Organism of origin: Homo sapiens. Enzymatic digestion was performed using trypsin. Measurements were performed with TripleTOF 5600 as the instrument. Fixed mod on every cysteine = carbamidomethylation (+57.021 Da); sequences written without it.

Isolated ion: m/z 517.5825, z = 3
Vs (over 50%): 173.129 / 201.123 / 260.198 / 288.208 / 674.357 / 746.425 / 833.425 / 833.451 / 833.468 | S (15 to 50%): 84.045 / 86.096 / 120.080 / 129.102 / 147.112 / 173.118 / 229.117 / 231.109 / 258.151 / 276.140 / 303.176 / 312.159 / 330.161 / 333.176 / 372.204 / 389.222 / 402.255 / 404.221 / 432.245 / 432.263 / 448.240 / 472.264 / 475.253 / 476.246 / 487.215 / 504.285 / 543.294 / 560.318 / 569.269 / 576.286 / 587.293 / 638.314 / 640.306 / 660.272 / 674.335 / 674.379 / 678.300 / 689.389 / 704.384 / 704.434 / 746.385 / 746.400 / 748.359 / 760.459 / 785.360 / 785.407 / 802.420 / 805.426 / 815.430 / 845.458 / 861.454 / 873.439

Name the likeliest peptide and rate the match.
QFLECAQNQGDIK
Confidence: high, 99%

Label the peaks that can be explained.
147.112 y1, 260.198 y2, 432.245 y4, 560.318 y5, 674.357 y6, 802.420 y7, 873.439 y8, 638.314 y11^2+, 276.140 b2, 389.222 b3, 678.300 b5, 129.102 y1-H2O, 660.272 b5-H2O, 84.045 Imm-E-H2O, 86.096 Imm-L/I, 120.080 Imm-F